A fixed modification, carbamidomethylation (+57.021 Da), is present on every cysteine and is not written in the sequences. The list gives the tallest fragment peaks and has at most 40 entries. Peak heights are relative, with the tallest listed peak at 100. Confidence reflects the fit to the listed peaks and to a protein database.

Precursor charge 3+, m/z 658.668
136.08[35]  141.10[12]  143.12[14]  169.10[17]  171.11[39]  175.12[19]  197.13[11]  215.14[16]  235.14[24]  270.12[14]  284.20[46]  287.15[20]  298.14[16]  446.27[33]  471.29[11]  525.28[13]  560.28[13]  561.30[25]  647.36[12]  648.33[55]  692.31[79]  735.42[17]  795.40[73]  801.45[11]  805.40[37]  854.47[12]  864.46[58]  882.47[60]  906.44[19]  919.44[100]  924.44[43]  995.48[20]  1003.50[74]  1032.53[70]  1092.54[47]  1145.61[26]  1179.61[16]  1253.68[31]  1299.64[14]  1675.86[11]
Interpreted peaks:
ion	m/z
y1 +R	175.12
y4 +GTL	446.27
y5 +D	561.30
y6 +S	648.33
y7 +F	795.40
y8 +E	924.44
y9 +A	995.48
y10 +P	1092.54
b8	882.47
b11 +PAE	1179.61
y8-H2O	906.44
b5-H2O	525.28
b7-H2O	735.42
b8-H2O	864.46
a8	854.47
int EPA	298.14
Proposed peptide: EGLSRPLEPAEFSDGTLR
Confidence in the match: very likely
Mods: none; Molecular formula: C85H136N24O30; Calculated monoisotopic mass: 1972.9854 Da; Matched intensity: 42%; Bond coverage: 8 of 17

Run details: The sample is from Enterobacter cloacae. Recorded for this sample: strain: ATCC 23355; material: cell lysate; extract: streptavidin enrichment of click-labelled proteins. Protease: trypsin. Instrument = Q Exactive Plus. Fragment peaks have been charge-reduced to 1+ wherever their charge could be determined.